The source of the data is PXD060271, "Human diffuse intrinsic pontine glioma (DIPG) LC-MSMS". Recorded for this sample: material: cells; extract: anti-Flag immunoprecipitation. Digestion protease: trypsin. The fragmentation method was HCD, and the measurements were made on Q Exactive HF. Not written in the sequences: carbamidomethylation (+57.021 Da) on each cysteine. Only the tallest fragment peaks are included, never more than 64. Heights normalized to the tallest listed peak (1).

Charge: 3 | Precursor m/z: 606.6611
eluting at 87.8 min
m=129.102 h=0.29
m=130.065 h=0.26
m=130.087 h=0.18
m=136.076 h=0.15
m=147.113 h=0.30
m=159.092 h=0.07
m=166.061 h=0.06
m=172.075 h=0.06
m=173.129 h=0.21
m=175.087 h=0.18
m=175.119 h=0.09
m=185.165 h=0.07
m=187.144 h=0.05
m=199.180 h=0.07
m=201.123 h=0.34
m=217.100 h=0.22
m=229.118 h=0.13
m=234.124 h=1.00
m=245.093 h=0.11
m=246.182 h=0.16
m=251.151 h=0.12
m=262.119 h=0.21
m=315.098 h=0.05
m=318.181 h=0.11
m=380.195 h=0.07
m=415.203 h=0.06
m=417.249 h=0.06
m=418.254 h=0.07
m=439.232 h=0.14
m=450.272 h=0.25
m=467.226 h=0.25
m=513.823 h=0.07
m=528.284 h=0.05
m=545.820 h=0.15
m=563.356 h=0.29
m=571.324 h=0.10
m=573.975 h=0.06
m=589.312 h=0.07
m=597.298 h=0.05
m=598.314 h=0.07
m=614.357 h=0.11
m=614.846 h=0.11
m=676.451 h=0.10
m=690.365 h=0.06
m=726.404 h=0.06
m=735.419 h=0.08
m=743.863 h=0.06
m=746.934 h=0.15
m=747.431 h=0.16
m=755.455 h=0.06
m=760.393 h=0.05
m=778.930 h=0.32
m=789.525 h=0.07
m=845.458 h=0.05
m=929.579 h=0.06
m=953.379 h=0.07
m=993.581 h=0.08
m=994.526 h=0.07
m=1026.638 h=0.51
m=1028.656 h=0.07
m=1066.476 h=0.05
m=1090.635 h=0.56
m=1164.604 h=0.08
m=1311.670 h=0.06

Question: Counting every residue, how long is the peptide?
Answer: Length: 16 residues.

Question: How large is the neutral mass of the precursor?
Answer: The calculation (m/z − 1.00728) × 3 returns 1816.961 Da.

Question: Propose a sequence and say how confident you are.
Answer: NFSEIHPGM[+15.9949]LLIGFVK
Probability: 99%
Competing matches: none in contention

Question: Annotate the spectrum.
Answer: 129.102 y1-H2O, 130.087 y1-NH3, 147.113 y1, 234.124 a2, 245.093 b2-NH3, 246.182 y2, 251.151 internal-IH, 262.119 b2, 318.181 internal-IGF, 380.195 internal-EIH, 415.203 internal-PGM[+15.9949]L, 417.249 internal-IGFV, 450.272 y4, 467.226 internal-SEIH, 513.823 y10-CH4SO++, 528.284 internal-PGM[+15.9949]LL, 545.820 y10++, 563.356 y5, 726.404 y13-H2O++, 735.419 y13++, 746.934 y14-CH4SO++, 747.431 y14-CH4SO++ iso1, 778.930 y14++, 789.525 y7, 929.579 y9-CH4SO, 993.581 y9, 1026.638 y10-CH4SO, 1090.635 y10

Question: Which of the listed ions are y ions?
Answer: y1, y2, y4, y5, y7, y9, y10, y13 and y14.